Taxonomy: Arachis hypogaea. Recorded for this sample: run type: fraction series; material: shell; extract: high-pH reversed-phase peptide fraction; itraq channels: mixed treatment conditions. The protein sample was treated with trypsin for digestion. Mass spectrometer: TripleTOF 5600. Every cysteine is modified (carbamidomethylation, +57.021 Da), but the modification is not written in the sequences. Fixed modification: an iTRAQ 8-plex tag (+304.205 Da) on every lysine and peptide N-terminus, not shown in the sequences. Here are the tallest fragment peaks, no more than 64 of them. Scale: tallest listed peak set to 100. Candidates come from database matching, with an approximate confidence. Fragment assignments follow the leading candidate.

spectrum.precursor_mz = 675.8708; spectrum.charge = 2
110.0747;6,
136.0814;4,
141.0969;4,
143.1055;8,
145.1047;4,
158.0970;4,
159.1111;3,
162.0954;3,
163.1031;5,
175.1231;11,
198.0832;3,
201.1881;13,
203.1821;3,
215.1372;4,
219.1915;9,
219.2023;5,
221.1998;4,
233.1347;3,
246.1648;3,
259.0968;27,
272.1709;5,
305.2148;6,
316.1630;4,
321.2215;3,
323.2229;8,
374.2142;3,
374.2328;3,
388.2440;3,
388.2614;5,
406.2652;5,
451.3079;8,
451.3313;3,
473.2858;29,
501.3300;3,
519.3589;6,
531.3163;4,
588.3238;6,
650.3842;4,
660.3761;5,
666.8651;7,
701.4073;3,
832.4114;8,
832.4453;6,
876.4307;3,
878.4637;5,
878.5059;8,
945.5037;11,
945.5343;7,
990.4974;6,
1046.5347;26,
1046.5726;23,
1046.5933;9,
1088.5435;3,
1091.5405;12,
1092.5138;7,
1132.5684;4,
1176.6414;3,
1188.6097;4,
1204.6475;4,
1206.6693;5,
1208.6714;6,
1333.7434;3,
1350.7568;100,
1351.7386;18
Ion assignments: 175.12 y1, 305.21 whole tag, 374.21 y3, 406.27 b1, 473.29 y4, 501.33 b2-H2O, 588.32 y5, 650.38 b3, 701.41 y6, 832.45 y7, 878.51 b5, 945.50 y8, 1176.64 b8
Leading candidate: TLMIDVQAR
Estimated probability: 0.90
Other candidates: n/a
Elemental formula: C51[13C]7H103N16[15N]O17S
Theoretical neutral mass: 1349.7644 Da
Share of listed intensity explained: 18%
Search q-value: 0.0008
Order not fixed by the main ion series: Q7-A8